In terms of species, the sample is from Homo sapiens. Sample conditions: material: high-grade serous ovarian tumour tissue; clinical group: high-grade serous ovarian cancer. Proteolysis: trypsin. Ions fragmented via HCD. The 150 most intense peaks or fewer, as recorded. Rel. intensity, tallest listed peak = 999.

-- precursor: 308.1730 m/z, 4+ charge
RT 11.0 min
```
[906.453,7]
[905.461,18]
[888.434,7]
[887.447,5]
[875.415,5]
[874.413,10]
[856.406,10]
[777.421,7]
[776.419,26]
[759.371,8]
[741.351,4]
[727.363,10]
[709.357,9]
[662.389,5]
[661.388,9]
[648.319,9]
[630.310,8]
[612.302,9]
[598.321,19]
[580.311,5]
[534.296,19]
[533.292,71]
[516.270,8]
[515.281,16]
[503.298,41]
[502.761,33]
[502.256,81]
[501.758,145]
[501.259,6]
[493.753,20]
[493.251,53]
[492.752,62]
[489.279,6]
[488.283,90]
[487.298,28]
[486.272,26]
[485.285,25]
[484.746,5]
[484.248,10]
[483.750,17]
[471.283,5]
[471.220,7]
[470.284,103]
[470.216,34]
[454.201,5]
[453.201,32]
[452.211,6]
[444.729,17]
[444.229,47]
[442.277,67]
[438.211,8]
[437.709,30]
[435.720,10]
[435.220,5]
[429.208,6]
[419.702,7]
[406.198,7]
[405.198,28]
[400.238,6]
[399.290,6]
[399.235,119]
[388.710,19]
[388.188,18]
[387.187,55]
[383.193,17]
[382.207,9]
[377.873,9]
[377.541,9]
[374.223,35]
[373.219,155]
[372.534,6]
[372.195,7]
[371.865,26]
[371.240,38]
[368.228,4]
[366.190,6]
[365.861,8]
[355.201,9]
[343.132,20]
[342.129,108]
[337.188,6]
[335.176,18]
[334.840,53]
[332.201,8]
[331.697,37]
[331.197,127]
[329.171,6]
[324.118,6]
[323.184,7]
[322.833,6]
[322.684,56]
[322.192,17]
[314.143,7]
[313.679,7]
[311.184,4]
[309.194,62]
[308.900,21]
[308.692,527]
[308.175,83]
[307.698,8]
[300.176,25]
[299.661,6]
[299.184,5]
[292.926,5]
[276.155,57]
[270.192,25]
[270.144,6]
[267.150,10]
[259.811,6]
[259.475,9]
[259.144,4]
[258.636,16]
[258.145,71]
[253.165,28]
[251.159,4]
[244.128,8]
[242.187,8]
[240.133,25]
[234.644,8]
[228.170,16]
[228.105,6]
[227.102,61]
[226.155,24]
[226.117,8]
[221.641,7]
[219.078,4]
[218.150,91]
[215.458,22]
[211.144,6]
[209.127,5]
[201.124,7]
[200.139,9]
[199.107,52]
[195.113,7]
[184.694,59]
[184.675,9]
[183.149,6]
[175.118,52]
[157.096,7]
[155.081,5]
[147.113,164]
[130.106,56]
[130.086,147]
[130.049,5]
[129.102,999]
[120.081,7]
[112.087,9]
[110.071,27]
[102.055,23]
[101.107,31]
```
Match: VKPEDKKEEK
Probability correct: 0.99
Alternatives: none in contention
Mods: none | Bonds covered: 9 of 9 | Source protein: Microtubule-associated protein 1B (MAP1B, P46821) | Organism: Homo sapiens | Stretches of unproven order: none
Fragment annotation:
m/z 129.102: y1-H2O
m/z 147.113: y1
m/z 130.086: y1-NH3
m/z 501.758: y8²⁺
m/z 331.197: y5²⁺
m/z 342.129: internal PED
m/z 308.175: precursor⁴⁺
m/z 502.256: y8²⁺ 13C
m/z 258.145: y2-H2O
m/z 533.292: y4
m/z 492.752: y8-H2O²⁺
m/z 276.155: y2
m/z 130.106: y1-H2O 13C
m/z 322.684: y5-NH3²⁺
m/z 387.187: y3-H2O
m/z 334.840: y8³⁺
m/z 493.251: y8-H2O²⁺ 13C
m/z 444.229: y7-H2O²⁺
m/z 331.697: y5²⁺ 13C
m/z 502.761: y8²⁺ 13C2
m/z 101.107: immonium K
m/z 405.198: y3
m/z 776.419: y6
m/z 102.055: immonium E
m/z 493.753: y8-H2O²⁺ 13C2
m/z 343.132: internal PED 13C
m/z 534.296: y4 13C
m/z 598.321: internal PEDKK
m/z 388.710: y6²⁺
m/z 905.461: y7
m/z 335.176: y8³⁺ 13C
m/z 388.188: y3-H2O 13C
m/z 322.192: y5-H2O²⁺
m/z 444.729: y7-H2O²⁺ 13C
m/z 228.170: b2
m/z 515.281: y4-H2O
m/z 258.636: y4-NH3²⁺
m/z 727.363: internal PEDKKE
m/z 267.150: y4²⁺
m/z 377.541: y9³⁺
m/z 377.873: y9³⁺ 13C
m/z 259.475: y6³⁺
m/z 661.388: y5
m/z 516.270: y4-NH3
m/z 332.201: y5²⁺ 13C2
m/z 888.434: y7-NH3
m/z 777.421: y6 13C
m/z 323.184: y5-NH3²⁺ 13C
m/z 406.198: y3 13C
m/z 259.811: y6³⁺ 13C
m/z 324.118: internal PED-H2O
m/z 211.144: b2-NH3
m/z 662.389: y5 13C
m/z 887.447: y7-H2O